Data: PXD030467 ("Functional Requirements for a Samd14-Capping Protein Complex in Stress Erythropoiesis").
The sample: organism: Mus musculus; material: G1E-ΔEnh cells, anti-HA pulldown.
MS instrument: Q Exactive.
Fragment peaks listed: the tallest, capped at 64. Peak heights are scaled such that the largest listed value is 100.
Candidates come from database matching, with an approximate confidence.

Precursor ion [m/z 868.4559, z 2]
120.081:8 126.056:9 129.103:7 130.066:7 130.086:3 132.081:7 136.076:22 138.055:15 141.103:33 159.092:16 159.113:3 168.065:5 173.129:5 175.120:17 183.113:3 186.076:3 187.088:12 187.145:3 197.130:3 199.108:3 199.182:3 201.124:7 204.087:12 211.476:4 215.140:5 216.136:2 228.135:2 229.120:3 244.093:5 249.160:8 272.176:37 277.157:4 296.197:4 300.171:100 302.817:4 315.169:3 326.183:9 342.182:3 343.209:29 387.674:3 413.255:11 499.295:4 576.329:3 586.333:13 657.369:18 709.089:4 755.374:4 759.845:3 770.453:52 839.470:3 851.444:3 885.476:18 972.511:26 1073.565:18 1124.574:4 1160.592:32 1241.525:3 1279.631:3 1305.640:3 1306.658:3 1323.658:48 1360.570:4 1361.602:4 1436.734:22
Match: LWIYSTSN(deam)LASGVPAR
Confidence: 99%
Close rivals: none in contention
Modifications: deamidation on N8 | Calculated monoisotopic mass: 1734.8941 Da | Precursor mass error: +1.8 ppm | Bond coverage: 12 of 15 | Stretches of unproven order: L1-W2, G12-V13, P14-A15
Labelled peaks: 175.12 -> y1, 343.21 -> y3, 499.30 -> y5, 586.33 -> y6, 657.37 -> y7, 770.45 -> y8, 885.48 -> y9, 972.51 -> y10, 1073.57 -> y11, 1160.59 -> y12, 1323.66 -> y13, 1436.73 -> y14, 300.17 -> b2, 413.26 -> b3, 326.18 -> y3-NH3, 1305.64 -> y13-H2O, 272.18 -> a2, 197.13 -> internal-VP, 201.12 -> internal-N(deam)L-CO, 229.12 -> internal-N(deam)L, 249.16 -> internal-IY-CO, 277.16 -> internal-IY, 315.17 -> internal-ASGV, 136.08 -> immonium Y, 159.09 -> immonium W, 1306.66 -> y13-H2O M+1